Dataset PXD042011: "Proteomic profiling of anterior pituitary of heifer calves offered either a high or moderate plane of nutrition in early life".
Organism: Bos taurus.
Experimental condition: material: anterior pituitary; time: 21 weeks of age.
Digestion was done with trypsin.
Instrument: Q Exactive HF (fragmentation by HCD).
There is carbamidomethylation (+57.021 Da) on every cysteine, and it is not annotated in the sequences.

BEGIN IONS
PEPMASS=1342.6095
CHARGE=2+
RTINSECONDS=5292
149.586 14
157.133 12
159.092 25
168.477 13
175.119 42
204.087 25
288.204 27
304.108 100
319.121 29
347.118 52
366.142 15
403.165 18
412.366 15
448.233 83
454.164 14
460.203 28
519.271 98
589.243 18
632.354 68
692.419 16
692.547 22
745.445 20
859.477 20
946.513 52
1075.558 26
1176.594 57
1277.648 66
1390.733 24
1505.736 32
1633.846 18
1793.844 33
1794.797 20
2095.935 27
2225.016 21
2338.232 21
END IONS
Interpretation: WCLESSQCQDLTTESNLLACIR
ID confidence: confident, 99%
Mods: only the fixed ones | Elemental formula: C110H178N32O40S3 | Mass error: +0.2 ppm | Neutral mass: 2683.204 Da | Specificity: one end was not made by the enzyme | Order not fixed by the main ion series: W1-C2, S5-Q7
Ions assigned:
immonium W: 159.092
y1: 175.119
y2: 288.204
a2: 319.121
b2: 347.118
internal CLE: 403.165
y3: 448.233
b3: 460.203
y4: 519.271
b4: 589.243
y5: 632.354
y6: 745.445
y7: 859.477
y8: 946.513
y9: 1075.558
y10: 1176.594
y11: 1277.648
y12: 1390.733
y13: 1505.736
y14: 1633.846
y15: 1793.844
y19: 2225.016